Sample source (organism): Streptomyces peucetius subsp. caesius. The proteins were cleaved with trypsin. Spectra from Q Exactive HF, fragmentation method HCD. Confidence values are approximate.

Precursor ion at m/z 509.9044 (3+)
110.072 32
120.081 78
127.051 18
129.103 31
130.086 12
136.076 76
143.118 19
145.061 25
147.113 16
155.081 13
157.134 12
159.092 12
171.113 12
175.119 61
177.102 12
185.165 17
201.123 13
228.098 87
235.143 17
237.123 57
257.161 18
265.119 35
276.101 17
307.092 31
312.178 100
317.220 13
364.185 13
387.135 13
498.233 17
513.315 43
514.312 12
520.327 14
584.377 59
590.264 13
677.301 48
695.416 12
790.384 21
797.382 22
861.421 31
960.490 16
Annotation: y1 +R (175.119) | y2 +H (312.178) | y4 +YD (590.264) | y5 +S (677.301) | y6 +L (790.384) | y7 +A (861.421) | y8 +V (960.490) | b3-H2O (387.135) | a1 (145.061) | a2 (276.101) | internal-TYV (364.185) | imm H (110.072) | imm Y (136.076)
Best hit: [+57.0215]-DMTYVALSYDHR
Estimated confidence: 45%
Other candidates: DM[+57.0215]TYVALSYDHR 15%; D[+57.0215]MTYVALSYDHR 10%
Same sequence; the site is what is uncertain.
Measured neutral mass: 1526.691 Da